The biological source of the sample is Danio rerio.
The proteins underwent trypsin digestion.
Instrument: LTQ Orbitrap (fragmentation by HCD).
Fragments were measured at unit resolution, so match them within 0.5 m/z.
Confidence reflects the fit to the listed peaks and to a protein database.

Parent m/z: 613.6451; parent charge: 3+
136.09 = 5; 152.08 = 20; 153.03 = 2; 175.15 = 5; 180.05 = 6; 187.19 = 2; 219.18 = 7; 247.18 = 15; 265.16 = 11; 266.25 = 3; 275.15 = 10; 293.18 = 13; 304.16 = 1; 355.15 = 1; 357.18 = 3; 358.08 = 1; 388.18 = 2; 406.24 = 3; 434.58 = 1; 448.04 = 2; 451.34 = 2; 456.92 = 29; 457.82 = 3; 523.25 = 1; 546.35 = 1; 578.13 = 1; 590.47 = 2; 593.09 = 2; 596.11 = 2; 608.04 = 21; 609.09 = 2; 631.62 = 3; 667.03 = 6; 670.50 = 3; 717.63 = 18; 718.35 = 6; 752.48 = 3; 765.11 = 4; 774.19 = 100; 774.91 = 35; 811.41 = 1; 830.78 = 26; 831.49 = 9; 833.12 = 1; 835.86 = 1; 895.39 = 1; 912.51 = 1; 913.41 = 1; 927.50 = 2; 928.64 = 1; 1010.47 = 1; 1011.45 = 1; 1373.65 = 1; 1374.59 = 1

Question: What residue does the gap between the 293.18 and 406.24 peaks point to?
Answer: The gap comes to 113.06. The residue that fits is leucine or isoleucine (L/I), residue mass 113.08.

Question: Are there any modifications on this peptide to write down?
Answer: Yes, the peptide bears acetylation on the N-terminus.

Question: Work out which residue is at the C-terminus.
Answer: That is arginine (R).

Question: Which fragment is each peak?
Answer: imm. Y = 136.09, a1 = 152.08, y1 = 175.15, b1 = 180.05, a2 = 265.16, b2-H2O = 275.15, b2 = 293.18, b3 = 406.24, y7++ = 456.92, y9++ = 596.11, y10++ = 631.62, y11++ = 667.03, y12++ = 717.63, y13-H2O++ = 765.11, y13++ = 774.19, y14++ = 830.78, y7 = 912.51, b8 = 927.50, b8 isotope = 928.64

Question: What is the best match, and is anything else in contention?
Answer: [Acetyl]-HILTAAYDTGFRFER [85%]; or none of these [15%]

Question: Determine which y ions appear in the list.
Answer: y1, y7, y9, y10, y11, y12, y13 and y14.

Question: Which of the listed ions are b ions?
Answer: b1, b2, b3 and b8.

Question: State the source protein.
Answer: Vitellogenin 1 (vtg1, Q1LWN2), residues 1279 to 1293.

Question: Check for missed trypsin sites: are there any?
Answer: Yes, 1: after R12.